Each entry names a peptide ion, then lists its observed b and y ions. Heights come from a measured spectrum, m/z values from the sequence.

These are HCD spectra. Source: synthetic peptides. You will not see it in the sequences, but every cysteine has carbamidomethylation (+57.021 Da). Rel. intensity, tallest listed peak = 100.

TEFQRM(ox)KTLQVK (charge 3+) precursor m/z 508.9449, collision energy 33
147.113 26 y1
231.098 69 b2
246.181 14 y2
374.240 2 y3
378.166 5 b3
487.324 6 y4
510.305 8 y8^2+
574.334 16 y9^2+
588.372 17 y5
647.869 100 y10^2+
712.390 31 y11^2+

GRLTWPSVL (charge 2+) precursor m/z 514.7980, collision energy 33
132.102 35 y1
214.130 3 b2
231.170 28 y2
307.674 7 b5^2+
318.202 1 y3
327.214 1 b3
356.200 9 b6^2+
399.716 7 b7^2+
415.255 16 y4
428.262 16 b4
614.341 100 b5
798.426 78 b7
897.494 26 b8

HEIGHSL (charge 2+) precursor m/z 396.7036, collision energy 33
110.071 100 Imm-H
132.102 8 y1
219.134 11 y2
267.109 17 b2
287.640 25 b5^2+
331.156 14 b6^2+
356.193 3 y3
380.193 4 b3
413.214 5 y4
437.214 25 b4
526.298 2 y5
574.273 4 b5
655.341 2 y6

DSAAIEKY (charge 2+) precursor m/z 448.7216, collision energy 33
182.081 32 y1
203.066 50 b2
274.103 35 b3
276.655 4 y4^2+
310.176 100 y2
312.174 2 y5^2+
345.140 29 b4
439.219 52 y3
458.225 1 b5
552.303 41 y4
623.340 54 y5
694.377 30 y6
715.362 1 b7
781.409 2 y7

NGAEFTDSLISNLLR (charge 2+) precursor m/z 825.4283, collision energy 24
172.072 29 b2
175.119 19 y1
243.109 69 b3
288.203 18 y2
372.151 67 b4
401.287 10 y3
515.330 21 y4
519.220 25 b5
566.322 1 y10^2+
602.362 100 y5
620.267 12 b6
639.856 4 y11^2+
704.378 6 y12^2+
715.446 66 y6
735.294 13 b7
739.896 5 y13^2+
768.407 3 y14^2+
822.326 6 b8
828.530 25 y7
915.562 38 y8
935.411 12 b9
1030.589 61 y9
1048.495 13 b10
1131.637 98 y10
1135.527 3 b11
1278.705 84 y11
1362.654 4 b13
1407.748 49 y12
1475.738 2 b14
1478.785 2 y13

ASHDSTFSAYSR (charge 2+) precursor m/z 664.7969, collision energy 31
175.119 9 y1
296.135 18 b3
411.162 18 b4
498.194 11 b5
583.283 15 y5
585.762 100 y10^2+
629.278 25 y11^2+
730.352 20 y6
831.400 31 y7
918.432 74 y8
1033.458 100 y9
1170.517 7 y10

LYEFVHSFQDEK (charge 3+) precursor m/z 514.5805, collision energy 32
147.113 31 y1
276.155 71 y2
277.155 31 b2
391.182 15 y3
406.197 5 b3
445.704 65 y7^2+
495.238 37 y8^2+
512.250 3 b8^2+
519.241 11 y4
568.772 45 y9^2+
633.293 90 y10^2+
633.793 44 b10^2+
666.309 26 y5
714.825 100 y11^2+
753.341 87 y6
876.425 2 b7
890.400 97 y7
989.469 26 y8
1136.537 18 y9

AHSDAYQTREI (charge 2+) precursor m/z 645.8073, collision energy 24
209.103 73 b2
296.135 13 b3
411.162 7 b4
417.246 4 y3
482.199 9 b5
515.739 4 b9^2+
518.293 6 y4
580.260 13 b10^2+
610.289 26 y10^2+
645.263 12 b6
773.321 6 b7
809.415 12 y6
874.369 2 b8
880.452 12 y7
995.479 17 y8
1082.511 100 y9